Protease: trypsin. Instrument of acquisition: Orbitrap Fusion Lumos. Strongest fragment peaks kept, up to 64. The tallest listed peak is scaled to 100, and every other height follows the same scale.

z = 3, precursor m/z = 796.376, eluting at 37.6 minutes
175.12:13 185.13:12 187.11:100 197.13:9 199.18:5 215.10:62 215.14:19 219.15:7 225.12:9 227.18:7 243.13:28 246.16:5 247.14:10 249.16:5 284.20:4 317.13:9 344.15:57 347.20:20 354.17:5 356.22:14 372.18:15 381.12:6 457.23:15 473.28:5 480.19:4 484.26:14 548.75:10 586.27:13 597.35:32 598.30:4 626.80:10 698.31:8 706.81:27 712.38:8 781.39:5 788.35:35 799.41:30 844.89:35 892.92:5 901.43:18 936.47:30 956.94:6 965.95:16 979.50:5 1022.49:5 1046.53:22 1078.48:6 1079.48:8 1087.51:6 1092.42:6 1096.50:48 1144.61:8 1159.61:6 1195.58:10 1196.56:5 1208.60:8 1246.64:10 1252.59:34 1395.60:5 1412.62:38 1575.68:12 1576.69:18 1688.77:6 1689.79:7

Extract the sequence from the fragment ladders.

The 3+ precursor ion, m/z 796.376, has neutral mass 2386.106 Da.

We read the y series from the C-terminus, starting from water plus a proton (19.018):
y1 175.12: +156.10 = R
y2 246.16: +71.04 = A
y3 347.20: +101.04 = T
y4 484.26: +137.06 = H
y5 597.35: +113.09 = L/I
y6 712.38: +115.03 = D
y7 799.41: +87.03 = S
y8 936.47: +137.06 = H
y9 1096.50: +160.03 = C(+57.02)
y10 1195.58: +99.08 = V
y11 1252.59: +57.01 = G
y12 1412.62: +160.03 = C(+57.02)
y13 1575.68: +163.06 = Y
y14 1688.77: +113.09 = L/I
Difference between MH+ and the last y ion: 698.34 = an open gap

b series (read from the N-terminus; start 1.007, a proton):
b2 215.10: +214.09 = possibly D + V
b3 344.15: +129.05 = E
b4 457.23: +113.08 = L/I
b5 586.27: +129.04 = E

From b 586.27, y 1688.77 and the neutral mass: 113.08 = L/I

Together the steps give {214.09}ELELLYC(cam)GVC(cam)HSDLHTAR, with each open stretch written as its mass. I and L are not distinguished.

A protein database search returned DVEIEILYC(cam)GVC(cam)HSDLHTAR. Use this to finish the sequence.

Gap 214.09 -> DV (214.095)
Total: 2386.105 Da calculated, 2386.106 Da from the precursor.

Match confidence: 0.99
Fragment annotation: 175.12 y1, 187.11 a2, 199.18 internal-IL-CO, 215.10 b2, 215.14 internal-EI-CO, 225.12 internal-EI-H2O, 227.18 internal-IL, 243.13 internal-EI, 246.16 y2, 317.13 internal-C(cam)GV, 344.15 b3, 347.20 y3, 354.17 internal-EIE-H2O, 356.22 internal-IEI, 372.18 internal-EIE, 381.12 internal-YC(cam)G, 457.23 b4, 480.19 internal-YC(cam)GV, 484.26 y4, 548.75 y9 2+, 586.27 b5, 597.35 y5, 626.80 y11 2+, 698.31 y12-NH3 2+, 706.81 y12 2+, 712.38 y6, 781.39 y7-H2O, 788.35 y13 2+, 799.41 y7, 844.89 y14 2+, 892.92 y15-NH3 2+, 901.43 y15 2+, 936.47 y8, 956.94 y16-H2O 2+, 965.95 y16 2+, 1022.49 y17 2+, 1078.48 y9-H2O, 1079.48 y9-NH3, 1096.50 y9, 1195.58 y10, 1252.59 y11, 1395.60 y12-NH3, 1412.62 y12, 1575.68 y13, 1576.69 y13 iso1, 1688.77 y14